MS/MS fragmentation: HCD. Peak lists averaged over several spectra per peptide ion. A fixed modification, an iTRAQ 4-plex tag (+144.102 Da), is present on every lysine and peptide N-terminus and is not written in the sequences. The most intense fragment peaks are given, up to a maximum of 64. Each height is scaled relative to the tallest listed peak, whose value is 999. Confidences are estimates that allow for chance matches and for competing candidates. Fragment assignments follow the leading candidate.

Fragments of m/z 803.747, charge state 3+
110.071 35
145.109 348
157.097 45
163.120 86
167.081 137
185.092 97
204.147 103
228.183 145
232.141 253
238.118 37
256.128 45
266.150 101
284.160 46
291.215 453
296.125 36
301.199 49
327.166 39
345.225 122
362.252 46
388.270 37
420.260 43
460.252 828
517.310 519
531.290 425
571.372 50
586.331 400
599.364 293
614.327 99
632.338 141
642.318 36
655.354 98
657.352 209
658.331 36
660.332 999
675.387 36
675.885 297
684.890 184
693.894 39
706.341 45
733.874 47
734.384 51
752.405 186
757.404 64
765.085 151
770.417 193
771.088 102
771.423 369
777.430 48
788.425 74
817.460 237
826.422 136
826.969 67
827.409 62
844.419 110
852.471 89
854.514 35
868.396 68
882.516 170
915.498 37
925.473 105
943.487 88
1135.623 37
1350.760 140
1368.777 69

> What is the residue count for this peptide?
The peptide is 19 residues long.

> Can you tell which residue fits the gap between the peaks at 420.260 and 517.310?
The residue mass of proline (P) is 97.053, which matches the gap of 97.050.

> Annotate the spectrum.
y1 291.215
y2 420.260
y3 517.310
y6 868.396
y11 2+ 733.874
b1 232.141
b2 345.225
b3 460.252
b4 531.290
b5 660.332
b7 844.419
b8 943.487
b13 2+ 771.423
y4-H3PO4 586.331
y6-H3PO4 770.417
y11-H3PO4 1368.777
y11-H3PO4 2+ 684.890
b5-H2O 642.318
b8-H2O 925.473
a1 204.147
a5 632.338
a8 915.498
parent-H3PO4 3+ 771.088
internal PS-CO 157.097
internal PS-H2O 167.081
internal PS 185.092
internal PSA-H2O 238.118
internal PSA 256.128
internal PSV-H2O 266.150
internal PSV 284.160
internal PSAA 327.166
internal PSAAK 599.364
cleaved tag 145.109
y11 2+ M+1 734.384

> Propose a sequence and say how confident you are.
SLDAEPSVPSAAKPSS(+79.97)PEK
Probability correct: 0.95

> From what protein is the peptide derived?
Pogo transposable element with ZNF domain (Pogz, Q8BZH4), residues 407 to 425.

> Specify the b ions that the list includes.
b1, b2, b3, b4, b5, b7, b8 and b13.